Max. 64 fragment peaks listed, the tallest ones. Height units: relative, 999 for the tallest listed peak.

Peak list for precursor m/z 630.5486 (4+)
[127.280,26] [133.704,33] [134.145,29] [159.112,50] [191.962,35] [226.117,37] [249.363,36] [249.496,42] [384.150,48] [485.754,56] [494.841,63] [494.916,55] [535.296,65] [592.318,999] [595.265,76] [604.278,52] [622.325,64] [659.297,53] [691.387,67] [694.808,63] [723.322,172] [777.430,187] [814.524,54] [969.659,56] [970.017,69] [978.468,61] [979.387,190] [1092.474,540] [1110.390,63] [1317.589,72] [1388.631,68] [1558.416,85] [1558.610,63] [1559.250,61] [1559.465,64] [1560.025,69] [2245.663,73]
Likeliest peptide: SVEMHHEELPQAGPGDNVGFNVR
Estimated probability: 90%
Modifications: none
Precursor mass error: -0.2 ppm
Share of listed intensity explained: 64%
Backbone bonds with an ion: 9 of 22
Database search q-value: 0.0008
Protein: Elongation factor 1-alpha (SS50377_16931, V6LHU9)
Protein positions: 280-302
Species: Spironucleus salmonicida
Observed mass: 2518.165 Da
Annotation:
y4: 535.296
y5: 592.318
y6: 691.387
b8: 979.387
b9: 1092.474
b10++: 595.265
b11: 1317.589
b11++: 659.297
b12: 1388.631
b12++: 694.808
b13++: 723.322
a2: 159.112
internal PQ: 226.117
internal PGDN: 384.150

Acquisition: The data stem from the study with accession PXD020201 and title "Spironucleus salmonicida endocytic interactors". The sample was obtained from Spironucleus salmonicida. Recorded for this sample: extract: native anti-HA co-immunoprecipitation eluate. The proteins were cleaved with trypsin. Source instrument: Orbitrap Fusion Lumos.